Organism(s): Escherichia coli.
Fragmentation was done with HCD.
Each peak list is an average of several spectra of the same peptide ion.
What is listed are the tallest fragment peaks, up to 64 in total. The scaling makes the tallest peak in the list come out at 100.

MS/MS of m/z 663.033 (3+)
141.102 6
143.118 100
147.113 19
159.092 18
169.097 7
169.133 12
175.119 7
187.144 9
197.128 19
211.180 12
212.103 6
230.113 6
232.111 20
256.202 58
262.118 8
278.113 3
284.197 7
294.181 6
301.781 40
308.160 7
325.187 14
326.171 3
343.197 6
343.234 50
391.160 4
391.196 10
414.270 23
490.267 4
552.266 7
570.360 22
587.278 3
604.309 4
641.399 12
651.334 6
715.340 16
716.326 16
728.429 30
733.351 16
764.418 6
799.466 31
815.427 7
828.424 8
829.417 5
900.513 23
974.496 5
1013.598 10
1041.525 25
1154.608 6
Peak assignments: 141.102 is internal-AP-CO, 147.113 is y1+, 169.097 is internal-AP, 169.133 is internal-PV-CO, 197.128 is internal-PV, 212.103 is b2-H2O+, 230.113 is b2+, 262.118 is internal-FN, 325.187 is b3-H2O+, 326.171 is b3-NH3+, 343.197 is b3+, 343.234 is y3+, 391.160 is internal-FNE, 414.270 is y4+, 490.267 is b4+, 570.360 is y6+, 587.278 is b5-NH3+, 604.309 is b5+, 641.399 is y7+, 715.340 is b6-H2O+, 716.326 is b6-NH3+, 728.429 is y8+, 733.351 is b6+, 799.466 is y9+, 828.424 is b7-H2O+, 829.417 is b7-H2O+ isotope, 900.513 is y10+, 974.496 is b8+, 1013.598 is y11+
Matches: {"QTIFNELQLTASAGVAPVK": "99%"}
PTMs: none
Backbone bonds with an ion: 14 of 18
Protein: DNA polymerase IV (dinB, Q47155)
Protein positions: 128-146
Protein's organism: Escherichia coli
Order not fixed by the main ion series: Q1-T2, L7-Q8, G14-V15, P17-V18